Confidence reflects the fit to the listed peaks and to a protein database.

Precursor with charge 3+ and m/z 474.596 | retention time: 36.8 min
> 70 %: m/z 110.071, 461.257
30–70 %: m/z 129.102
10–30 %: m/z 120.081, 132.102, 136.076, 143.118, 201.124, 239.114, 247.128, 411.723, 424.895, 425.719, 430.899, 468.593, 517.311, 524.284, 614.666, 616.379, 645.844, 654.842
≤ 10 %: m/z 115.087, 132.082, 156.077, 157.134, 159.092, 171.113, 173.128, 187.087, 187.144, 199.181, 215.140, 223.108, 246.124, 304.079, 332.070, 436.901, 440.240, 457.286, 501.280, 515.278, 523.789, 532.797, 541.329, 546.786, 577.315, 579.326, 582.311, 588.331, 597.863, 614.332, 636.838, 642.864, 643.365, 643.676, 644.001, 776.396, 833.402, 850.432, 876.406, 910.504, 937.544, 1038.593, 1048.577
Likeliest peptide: HTELERLPAKDI
P(correct): 0.99
Runners-up: none
Explained intensity: 26%
Bonds covered: 6 of 11
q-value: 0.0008
Observed mass: 1420.766 Da
Residues the ladder does not order: E3-L7, P8-A9
Assigned peaks:
110.071 imm. H
132.102 y1
239.114 b2
247.128 y2
440.240 b7++
468.593 precursor-H2O+++
515.278 b9-H2O++
524.284 b9++
579.326 b10-H2O++
588.331 b10++
636.838 b11-H2O++
642.864 y11++
643.365 y11++ M+1
645.844 b11++

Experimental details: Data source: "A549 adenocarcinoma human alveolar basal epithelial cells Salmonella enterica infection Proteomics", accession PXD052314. The study's record names Escherichia coli and Homo sapiens. Experimental condition: strain: A549; material: cells. Digestion enzyme: none used. Fragmentation: HCD; instrument: Orbitrap Exploris 480.